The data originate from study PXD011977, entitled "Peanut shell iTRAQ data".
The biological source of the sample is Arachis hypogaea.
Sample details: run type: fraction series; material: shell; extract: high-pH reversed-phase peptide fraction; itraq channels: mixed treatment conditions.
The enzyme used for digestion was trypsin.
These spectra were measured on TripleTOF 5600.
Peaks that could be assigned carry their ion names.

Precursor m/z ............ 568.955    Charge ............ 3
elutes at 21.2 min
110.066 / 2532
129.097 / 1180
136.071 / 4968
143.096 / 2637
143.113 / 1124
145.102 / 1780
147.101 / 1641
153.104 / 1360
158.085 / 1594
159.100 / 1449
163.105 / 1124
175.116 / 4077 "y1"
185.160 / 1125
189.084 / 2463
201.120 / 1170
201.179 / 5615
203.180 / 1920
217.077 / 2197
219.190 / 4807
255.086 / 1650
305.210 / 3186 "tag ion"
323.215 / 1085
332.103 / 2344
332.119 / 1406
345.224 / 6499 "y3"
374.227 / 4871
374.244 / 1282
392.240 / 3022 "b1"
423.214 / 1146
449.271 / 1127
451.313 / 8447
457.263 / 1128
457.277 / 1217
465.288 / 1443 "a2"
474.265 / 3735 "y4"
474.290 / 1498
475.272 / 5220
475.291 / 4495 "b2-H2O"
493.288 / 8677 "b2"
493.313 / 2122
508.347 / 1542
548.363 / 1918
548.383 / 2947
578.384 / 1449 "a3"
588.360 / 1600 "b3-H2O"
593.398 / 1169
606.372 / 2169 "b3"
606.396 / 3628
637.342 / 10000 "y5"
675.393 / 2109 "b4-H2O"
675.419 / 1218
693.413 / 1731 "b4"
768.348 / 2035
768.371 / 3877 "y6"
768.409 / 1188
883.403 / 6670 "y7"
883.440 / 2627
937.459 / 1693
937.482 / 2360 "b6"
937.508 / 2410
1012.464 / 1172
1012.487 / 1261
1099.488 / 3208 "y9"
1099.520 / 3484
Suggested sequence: [+304.2054]-STISEDMYEGIR, 99%
PTMs: an iTRAQ 8-plex tag on the N-terminus
Intensity explained: 40%
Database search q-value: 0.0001
Neutral mass: 1703.843 Da
Residues the ladder does not order: G10-I11